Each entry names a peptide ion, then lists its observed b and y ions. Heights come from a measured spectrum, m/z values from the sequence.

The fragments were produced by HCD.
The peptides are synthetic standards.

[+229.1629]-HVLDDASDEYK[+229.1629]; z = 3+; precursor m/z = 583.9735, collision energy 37
• 184.118 Th, 2 (b1 2+)
• 233.652 Th, 7 (b2 2+)
• 270.173 Th, 3 (y2 2+)
• 290.194 Th, 10 (b3 2+)
• 347.708 Th, 26 (b4 2+)
• 367.229 Th, 47 (b1)
• 376.276 Th, 88 (y1)
• 405.221 Th, 100 (b5 2+)
• 440.740 Th, 18 (b6 2+)
• 466.298 Th, 54 (b2)
• 484.256 Th, 3 (b7 2+)
• 539.339 Th, 75 (y2)
• 541.769 Th, 8 (b8 2+)
• 579.382 Th, 19 (b3)
• 668.382 Th, 30 (y3)
• 694.409 Th, 18 (b4)
• 783.409 Th, 25 (y4)
• 809.435 Th, 37 (b5)
• 870.441 Th, 20 (y5)
• 880.473 Th, 13 (b6)
• 941.478 Th, 2 (y6)
• 967.505 Th, 4 (b7)
• 1056.505 Th, 2 (y7)
• 1082.532 Th, 8 (b8)
• 1171.532 Th, 1 (y8)
• 1211.574 Th, 3 (b9)

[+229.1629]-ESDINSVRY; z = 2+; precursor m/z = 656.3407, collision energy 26
• 182.081 Th, 2 (y1)
• 338.182 Th, 4 (y2)
• 359.213 Th, 13 (b1)
• 437.251 Th, 5 (y3)
• 446.245 Th, 2 (b2)
• 524.283 Th, 4 (y4)
• 561.272 Th, 95 (b3)
• 565.804 Th, 64 (b8 2+)
• 638.326 Th, 6 (y5)
• 674.356 Th, 15 (b4)
• 751.410 Th, 100 (y6)
• 788.399 Th, 17 (b5)
• 866.437 Th, 5 (y7)
• 875.431 Th, 20 (b6)
• 953.469 Th, 19 (y8)
• 974.499 Th, 15 (b7)

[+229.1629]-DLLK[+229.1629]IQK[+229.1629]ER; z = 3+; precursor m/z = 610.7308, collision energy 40
• 175.119 Th, 100 (y1)
• 304.162 Th, 9 (y2)
• 345.197 Th, 87 (b1)
• 451.785 Th, 3 (y5 2+)
• 458.281 Th, 30 (b2)
• 464.815 Th, 21 (b4 2+)
• 521.357 Th, 7 (b5 2+)
• 571.365 Th, 27 (b3)
• 585.387 Th, 9 (b6 2+)
• 630.414 Th, 6 (y6 2+)
• 661.419 Th, 8 (y3)
• 686.956 Th, 14 (y7 2+)
• 743.498 Th, 38 (y8 2+)
• 764.016 Th, 5 (b7 2+)
• 789.478 Th, 11 (y4)
• 828.537 Th, 56 (b8 2+)
• 902.562 Th, 9 (y5)
• 928.623 Th, 5 (b4)
• 1041.707 Th, 5 (b5)